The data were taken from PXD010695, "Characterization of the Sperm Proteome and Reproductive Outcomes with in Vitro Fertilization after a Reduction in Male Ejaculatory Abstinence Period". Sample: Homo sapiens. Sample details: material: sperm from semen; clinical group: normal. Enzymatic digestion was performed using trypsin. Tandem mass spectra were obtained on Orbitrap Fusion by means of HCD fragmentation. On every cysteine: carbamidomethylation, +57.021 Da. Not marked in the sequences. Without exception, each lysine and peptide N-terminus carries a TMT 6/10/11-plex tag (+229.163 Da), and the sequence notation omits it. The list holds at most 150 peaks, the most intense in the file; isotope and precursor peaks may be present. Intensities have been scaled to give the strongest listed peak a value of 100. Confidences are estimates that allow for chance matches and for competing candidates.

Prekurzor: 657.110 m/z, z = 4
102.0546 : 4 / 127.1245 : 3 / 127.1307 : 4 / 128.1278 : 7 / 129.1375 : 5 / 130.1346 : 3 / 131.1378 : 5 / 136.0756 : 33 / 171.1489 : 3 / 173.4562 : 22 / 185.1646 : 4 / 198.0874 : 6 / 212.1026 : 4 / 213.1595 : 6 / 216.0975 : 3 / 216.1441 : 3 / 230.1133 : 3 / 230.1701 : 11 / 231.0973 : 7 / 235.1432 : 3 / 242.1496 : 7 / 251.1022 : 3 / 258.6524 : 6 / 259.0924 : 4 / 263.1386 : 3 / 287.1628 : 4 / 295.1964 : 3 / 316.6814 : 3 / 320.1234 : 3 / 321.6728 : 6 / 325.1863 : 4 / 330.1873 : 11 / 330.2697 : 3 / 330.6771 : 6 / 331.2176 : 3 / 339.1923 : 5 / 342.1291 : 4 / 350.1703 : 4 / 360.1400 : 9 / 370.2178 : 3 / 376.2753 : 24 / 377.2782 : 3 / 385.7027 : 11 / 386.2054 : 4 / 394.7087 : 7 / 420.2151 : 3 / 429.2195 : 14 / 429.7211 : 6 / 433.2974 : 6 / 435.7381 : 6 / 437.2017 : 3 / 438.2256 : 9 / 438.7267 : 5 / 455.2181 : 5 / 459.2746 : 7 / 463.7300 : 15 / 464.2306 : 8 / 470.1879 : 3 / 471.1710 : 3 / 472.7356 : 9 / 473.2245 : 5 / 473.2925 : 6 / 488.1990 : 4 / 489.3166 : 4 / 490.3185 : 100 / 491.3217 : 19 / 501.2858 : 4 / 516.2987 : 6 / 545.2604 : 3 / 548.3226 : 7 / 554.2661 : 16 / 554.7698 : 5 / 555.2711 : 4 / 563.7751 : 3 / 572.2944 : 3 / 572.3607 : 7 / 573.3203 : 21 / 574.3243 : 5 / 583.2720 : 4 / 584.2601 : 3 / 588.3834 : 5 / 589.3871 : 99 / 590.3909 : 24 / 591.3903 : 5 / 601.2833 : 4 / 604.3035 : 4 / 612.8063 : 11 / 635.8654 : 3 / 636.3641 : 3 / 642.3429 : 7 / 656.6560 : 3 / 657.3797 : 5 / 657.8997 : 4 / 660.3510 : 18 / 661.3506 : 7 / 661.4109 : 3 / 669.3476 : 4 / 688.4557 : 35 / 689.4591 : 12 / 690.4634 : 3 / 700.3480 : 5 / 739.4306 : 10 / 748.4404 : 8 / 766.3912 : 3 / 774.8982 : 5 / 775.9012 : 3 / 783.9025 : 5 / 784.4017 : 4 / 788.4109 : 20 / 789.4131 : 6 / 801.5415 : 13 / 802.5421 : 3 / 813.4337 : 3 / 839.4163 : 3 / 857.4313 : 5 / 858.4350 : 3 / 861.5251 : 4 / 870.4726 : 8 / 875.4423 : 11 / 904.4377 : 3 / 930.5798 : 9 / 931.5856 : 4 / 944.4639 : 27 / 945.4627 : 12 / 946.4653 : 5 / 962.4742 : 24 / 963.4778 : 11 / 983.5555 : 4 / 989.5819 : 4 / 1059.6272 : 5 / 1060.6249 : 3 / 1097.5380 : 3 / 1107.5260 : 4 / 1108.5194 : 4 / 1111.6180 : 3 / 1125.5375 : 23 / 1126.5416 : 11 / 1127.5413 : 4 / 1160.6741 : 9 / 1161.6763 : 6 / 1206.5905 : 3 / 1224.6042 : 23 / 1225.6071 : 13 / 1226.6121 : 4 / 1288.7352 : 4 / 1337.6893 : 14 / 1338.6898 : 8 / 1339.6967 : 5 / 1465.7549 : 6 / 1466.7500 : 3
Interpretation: TQGGSQSSYVLQTEELVVNK, 99%
Modifications: only the fixed ones | Monoisotopic mass: 2624.4063 Da | Matched intensity: 71% | Bonds covered: 19 of 19 | From protein: Semenogelin-2 (SEMG2, Q02383) | Residues: 186-205 | Organism: Homo sapiens | Order taken from the database: none
Labelled peaks:
Imm-E 102.0546
tag reporter 127.1245
tag reporter 127.1307
tag reporter 128.1278
tag reporter 129.1375
tag reporter 130.1346
tag reporter 131.1378
Imm-Y 136.0756
int. VL-CO 185.1646
int. SQ-H2O 198.0874
int. QT-H2O 212.1026
int. VL 213.1595
int. SQ 216.0975
int. QT 230.1133
intact tag 230.1701
int. TE 231.0973
int. YV-CO 235.1432
int. LQ 242.1496
int. SY 251.1022
int. EE 259.0924
int. YV 263.1386
y3²⁺ 295.1964
b1 331.2176
int. TEE-H2O 342.1291
int. SYV 350.1703
int. TEE 360.1400
y1 376.2753
y1+i 377.2782
int. SSYV 437.2017
b2 459.2746
int. TEEL 473.2245
y2-NH3 473.2925
int. QTEE 488.1990
y2 490.3185
y2+i 491.3217
b3 516.2987
y3-NH3 572.3607
b4 573.3203
b4+i 574.3243
y3 589.3871
y3+i 590.3909
y3+2i 591.3903
y9-H2O²⁺ 635.8654
y9-H2O²⁺+i 636.3641
b5-H2O 642.3429
b5 660.3510
b5+i 661.3506
y4 688.4557
y4+i 689.4591
y4+2i 690.4634
b6 788.4109
b6+i 789.4131
y5 801.5415
y5+i 802.5421
b7-H2O 857.4313
b7-H2O+i 858.4350
b7 875.4423
y6 930.5798
y6+i 931.5856
b8-H2O 944.4639
b8-H2O+i 945.4627
b8-H2O+2i 946.4653
b8 962.4742
b8+i 963.4778
y7 1059.6272
y7+i 1060.6249
a9 1097.5380
b9-H2O 1107.5260
b9-NH3 1108.5194
b9 1125.5375
b9+i 1126.5416
b9+2i 1127.5413
y8 1160.6741
y8+i 1161.6763
b10-H2O 1206.5905
b10 1224.6042
b10+i 1225.6071
b10+2i 1226.6121
y9 1288.7352
b11 1337.6893
b11+i 1338.6898
b11+2i 1339.6967
b12 1465.7549
b12+i 1466.7500